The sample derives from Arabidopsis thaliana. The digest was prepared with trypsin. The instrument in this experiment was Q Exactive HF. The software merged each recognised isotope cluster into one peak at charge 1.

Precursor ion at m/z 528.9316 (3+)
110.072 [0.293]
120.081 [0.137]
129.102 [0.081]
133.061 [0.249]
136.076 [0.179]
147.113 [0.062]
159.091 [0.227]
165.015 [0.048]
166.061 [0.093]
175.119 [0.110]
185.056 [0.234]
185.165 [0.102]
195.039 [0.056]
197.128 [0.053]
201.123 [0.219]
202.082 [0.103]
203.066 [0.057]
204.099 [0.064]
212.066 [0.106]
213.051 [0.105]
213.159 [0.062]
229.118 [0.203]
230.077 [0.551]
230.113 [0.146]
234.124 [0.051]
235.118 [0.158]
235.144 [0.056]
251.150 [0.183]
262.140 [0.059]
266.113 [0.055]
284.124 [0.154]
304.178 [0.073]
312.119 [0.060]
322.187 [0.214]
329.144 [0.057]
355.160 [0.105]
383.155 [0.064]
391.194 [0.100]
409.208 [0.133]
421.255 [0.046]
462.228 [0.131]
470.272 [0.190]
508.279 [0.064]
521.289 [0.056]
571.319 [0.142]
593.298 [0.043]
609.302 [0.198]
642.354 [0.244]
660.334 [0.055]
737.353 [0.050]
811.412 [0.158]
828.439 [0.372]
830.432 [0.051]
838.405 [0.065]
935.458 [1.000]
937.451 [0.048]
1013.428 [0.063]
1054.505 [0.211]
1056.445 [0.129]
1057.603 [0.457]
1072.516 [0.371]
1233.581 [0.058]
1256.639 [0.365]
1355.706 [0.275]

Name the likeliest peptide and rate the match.
DNVAIHPTQFASER
Estimated probability: 99%

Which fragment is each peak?
110.07 imm H | 120.08 imm F | 175.12 y_1 | 202.08 a_2 | 212.07 b_2-18 | 213.05 b_2-17 | 230.08 b_2 | 230.11 internal TQ | 235.12 internal HP | 251.15 internal IH | 312.12 b_3-17 | 322.19 internal AIH | 329.14 b_3 | 383.16 b_4-17 | 391.19 y_3 | 421.26 internal VAIH | 462.23 y_4 | 593.30 y_10^2 | 609.30 y_5 | 737.35 y_6 | 838.41 y_7 | 935.46 y_8 | 1054.51 y_9-18 | 1072.52 y_9 | 1256.64 y_11 | 1355.71 y_12

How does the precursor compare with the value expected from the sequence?
Compared with the calculated m/z (528.9303), the error amounts to +2.4 ppm.